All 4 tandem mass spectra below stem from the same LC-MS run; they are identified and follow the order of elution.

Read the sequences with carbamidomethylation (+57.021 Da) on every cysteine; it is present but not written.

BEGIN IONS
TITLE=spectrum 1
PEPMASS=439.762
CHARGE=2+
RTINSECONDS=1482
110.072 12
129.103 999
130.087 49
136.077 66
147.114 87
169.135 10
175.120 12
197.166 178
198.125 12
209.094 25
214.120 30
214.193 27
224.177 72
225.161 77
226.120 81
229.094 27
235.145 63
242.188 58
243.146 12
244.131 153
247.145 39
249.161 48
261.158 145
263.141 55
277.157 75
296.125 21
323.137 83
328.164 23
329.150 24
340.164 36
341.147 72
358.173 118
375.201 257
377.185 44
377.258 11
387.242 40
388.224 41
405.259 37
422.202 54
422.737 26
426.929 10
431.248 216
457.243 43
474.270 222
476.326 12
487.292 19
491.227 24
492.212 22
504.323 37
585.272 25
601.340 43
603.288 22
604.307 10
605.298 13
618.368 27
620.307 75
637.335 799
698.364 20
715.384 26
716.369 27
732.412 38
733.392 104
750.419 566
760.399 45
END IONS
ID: KLYVNNK (0.99)
Mods: none
Fragment matches: {"y1-H2O": 129.10, "y1-NH3": 130.09, "imm Y": 136.08, "y1": 147.11, "internal VN": 214.12, "a2": 214.19, "b2-H2O": 224.18, "b2-NH3": 225.16, "internal NN": 229.09, "internal YV-CO": 235.15, "b2": 242.19, "y2-H2O": 243.15, "y2-NH3": 244.13, "internal LY-CO": 249.16, "y2": 261.16, "internal YV": 263.14, "internal LY": 277.16, "internal VNN": 328.16, "y3-NH3": 358.17, "y3": 375.20, "internal YVN": 377.19, "a3": 377.26, "b3-H2O": 387.24, "b3-NH3": 388.22, "p-NH3++": 431.25, "y4-NH3": 457.24, "y4": 474.27, "a4": 476.33, "b4-NH3": 487.29, "internal YVNN": 491.23, "b4": 504.32, "b5-NH3": 601.34, "b5": 618.37, "y5-NH3": 620.31, "y5": 637.34, "b6-NH3": 715.38, "b6": 732.41, "y6-NH3": 733.39, "y6": 750.42}

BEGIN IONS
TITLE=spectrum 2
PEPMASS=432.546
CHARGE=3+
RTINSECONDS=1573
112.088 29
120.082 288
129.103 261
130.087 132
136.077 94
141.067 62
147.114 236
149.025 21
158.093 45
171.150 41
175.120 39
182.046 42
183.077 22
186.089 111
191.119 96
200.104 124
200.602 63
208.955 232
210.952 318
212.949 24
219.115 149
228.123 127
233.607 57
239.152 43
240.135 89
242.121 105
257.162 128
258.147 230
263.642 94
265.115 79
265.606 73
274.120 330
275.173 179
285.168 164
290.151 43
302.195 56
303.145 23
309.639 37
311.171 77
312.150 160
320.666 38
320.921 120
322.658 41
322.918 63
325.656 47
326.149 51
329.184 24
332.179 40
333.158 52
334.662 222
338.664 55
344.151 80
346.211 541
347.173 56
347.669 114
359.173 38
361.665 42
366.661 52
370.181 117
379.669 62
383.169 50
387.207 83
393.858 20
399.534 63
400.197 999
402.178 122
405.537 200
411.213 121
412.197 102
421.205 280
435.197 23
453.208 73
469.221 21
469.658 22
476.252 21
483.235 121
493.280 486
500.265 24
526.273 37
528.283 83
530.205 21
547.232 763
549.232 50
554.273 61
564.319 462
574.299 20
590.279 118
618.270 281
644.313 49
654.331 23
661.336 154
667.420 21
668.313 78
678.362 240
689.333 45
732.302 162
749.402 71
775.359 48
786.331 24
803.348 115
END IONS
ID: RQDM[Oxidation]ANAFAQK (0.99)
Mods: oxidation on M4
Fragment matches: {"imm R-NH3": 112.09, "imm F": 120.08, "y1-H2O": 129.10, "y1-NH3": 130.09, "y1": 147.11, "internal AN-CO": 158.09, "internal AN": 186.09, "internal AF-CO": 191.12, "internal AQ": 200.10, "b3++": 200.60, "internal AF": 219.12, "y2-H2O": 257.16, "y2-NH3": 258.15, "b4-H2O++": 265.12, "b4-NH3++": 265.61, "b4++": 274.12, "y2": 275.17, "b2": 285.17, "internal AFA": 290.15, "b5++": 309.64, "y3-NH3": 329.18, "internal NAF": 333.16, "y3": 346.21, "internal FAQ": 347.17, "b6++": 366.66, "b3-NH3": 383.17, "b3": 400.20, "b7++": 402.18, "p-CH4SO+++": 411.21, "y4-NH3": 476.25, "b4-CH4SO": 483.24, "y4": 493.28, "b4-NH3": 530.21, "b4": 547.23, "b5-CH4SO": 554.27, "y5": 564.32, "a5": 590.28, "b5": 618.27, "y6-NH3": 661.34, "b6-CH4SO": 668.31, "y6": 678.36, "y7": 749.40, "a7": 775.36, "b7-NH3": 786.33, "b7": 803.35}

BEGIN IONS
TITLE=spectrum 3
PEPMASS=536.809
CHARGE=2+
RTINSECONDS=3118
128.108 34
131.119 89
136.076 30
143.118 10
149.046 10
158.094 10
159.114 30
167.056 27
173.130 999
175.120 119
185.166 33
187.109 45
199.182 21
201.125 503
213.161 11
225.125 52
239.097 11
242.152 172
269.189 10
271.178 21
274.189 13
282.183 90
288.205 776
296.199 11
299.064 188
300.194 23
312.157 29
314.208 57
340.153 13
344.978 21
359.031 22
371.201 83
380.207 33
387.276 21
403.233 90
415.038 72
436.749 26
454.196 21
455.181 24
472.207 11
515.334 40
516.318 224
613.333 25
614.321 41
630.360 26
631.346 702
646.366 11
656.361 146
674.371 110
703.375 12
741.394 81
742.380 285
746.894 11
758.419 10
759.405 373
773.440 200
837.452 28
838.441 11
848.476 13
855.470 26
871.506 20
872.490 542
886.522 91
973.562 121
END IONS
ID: SILQN[Deamidated]LDLR (0.99)
Mods: deamidation on N5
Fragment matches: {"y1-NH3": 158.09, "a2": 173.13, "y1": 175.12, "b2": 201.13, "internal LQ": 242.15, "y2-NH3": 271.18, "y2": 288.21, "b3-H2O": 296.20, "b3": 314.21, "y6-H2O++": 371.20, "y6++": 380.21, "y3": 403.23, "y7++": 436.75, "internal QN[Deamidated]LD": 472.21, "y4": 516.32, "y5-H2O": 613.33, "y5-NH3": 614.32, "y5": 631.35, "y6-H2O": 741.39, "y6-NH3": 742.38, "y6": 759.41, "y7-NH3": 855.47, "y7": 872.49}

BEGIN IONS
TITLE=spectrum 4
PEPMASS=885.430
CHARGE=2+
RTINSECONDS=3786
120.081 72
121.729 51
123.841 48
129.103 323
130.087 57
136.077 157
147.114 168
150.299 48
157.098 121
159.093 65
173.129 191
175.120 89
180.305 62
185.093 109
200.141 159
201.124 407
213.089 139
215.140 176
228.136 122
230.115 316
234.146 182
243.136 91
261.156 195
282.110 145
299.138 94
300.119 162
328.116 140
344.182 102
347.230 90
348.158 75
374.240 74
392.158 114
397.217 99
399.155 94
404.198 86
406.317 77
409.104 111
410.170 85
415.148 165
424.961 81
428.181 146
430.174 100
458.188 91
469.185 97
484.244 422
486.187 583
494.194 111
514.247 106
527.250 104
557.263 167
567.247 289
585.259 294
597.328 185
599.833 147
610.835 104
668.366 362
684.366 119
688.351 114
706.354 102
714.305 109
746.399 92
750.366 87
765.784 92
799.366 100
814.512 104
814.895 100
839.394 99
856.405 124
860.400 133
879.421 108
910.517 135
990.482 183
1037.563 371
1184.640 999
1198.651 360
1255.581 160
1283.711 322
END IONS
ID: SPDDAVFQQIALSYSK as its M+1 isotope (0.90)
Mods: none
Fragment matches: {"imm F": 120.08, "y1-H2O": 129.10, "y1-NH3": 130.09, "imm Y": 136.08, "y1": 147.11, "a2": 157.10, "internal LS-CO": 173.13, "b2": 185.09, "internal LS": 201.12, "internal PD": 213.09, "y2": 234.15, "b3-H2O": 282.11, "b3": 300.12, "internal PDD": 328.12, "internal PDDA": 399.16, "internal FQQ": 404.20, "b4": 415.15, "a5": 458.19, "y4": 484.24, "b5": 486.19, "a6": 557.26, "b6-H2O": 567.25, "b6": 585.26, "y5": 597.33, "y6": 668.37, "y9": 1037.56, "y10": 1184.64, "y11": 1283.71}

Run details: Derived from Homo sapiens. The peptides result from digestion with trypsin. Peptide fragmentation: HCD.